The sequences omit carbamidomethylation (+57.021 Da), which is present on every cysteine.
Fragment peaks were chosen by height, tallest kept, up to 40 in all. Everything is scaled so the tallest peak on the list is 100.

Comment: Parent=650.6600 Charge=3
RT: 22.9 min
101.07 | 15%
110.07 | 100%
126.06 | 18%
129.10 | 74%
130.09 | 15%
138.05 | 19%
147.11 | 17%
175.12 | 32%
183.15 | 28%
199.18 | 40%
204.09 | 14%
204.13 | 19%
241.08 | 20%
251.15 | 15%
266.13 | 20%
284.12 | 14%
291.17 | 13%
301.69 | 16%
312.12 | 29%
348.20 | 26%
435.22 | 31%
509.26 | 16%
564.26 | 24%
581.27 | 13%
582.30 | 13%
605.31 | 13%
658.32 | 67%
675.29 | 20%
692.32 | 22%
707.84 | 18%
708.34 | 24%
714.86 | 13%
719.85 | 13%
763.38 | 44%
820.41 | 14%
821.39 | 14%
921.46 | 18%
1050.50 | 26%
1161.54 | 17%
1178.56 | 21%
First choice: (-17.03)-QEALPLHQETKQESGSGK
Assignment confidence: secure
Modifications: cyclisation to pyroglutamate on the N-terminus; Calculated monoisotopic mass: 1948.9490 Da; Error: +4.7 ppm; Explained intensity: 75%; Protein match: Kinectin (KTN1, Q86UP2); Taxon: Homo sapiens; Neutral mass: 1948.958 Da
Annotated peaks: y1 at 147.11 | y2 at 204.13 | y3 at 291.17 | y5 at 435.22 | y6 at 564.26 | y7 at 692.32 | y8 at 820.41 | y9 at 921.46 | y10 at 1050.50 | y11 at 1178.56 | y12++ at 658.32 | y13++ at 714.86 | y14++ at 763.38 | b2 at 241.08 | b3 at 312.12 | y1-H2O at 129.10 | y1-NH3 at 130.09 | y7-NH3 at 675.29 | y11-NH3 at 1161.54 | y11-NH3++ at 581.27 | b15-H2O++ at 821.39 | a3 at 284.12 | int. LH at 251.15 | int. HQ at 266.13 | int. PLH at 348.20 | int. PLHQE at 605.31 | Imm-Q at 101.07 | Imm-H at 110.07

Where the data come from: The sample derives from Homo sapiens. The sample: material: fibroblast cells; treatment: interleukin 1-beta; extract: nuclear protein fraction; method: data-dependent LC-MS/MS, Q Exactive, label-free. Protease for the digest: trypsin. Dissociation method: HCD.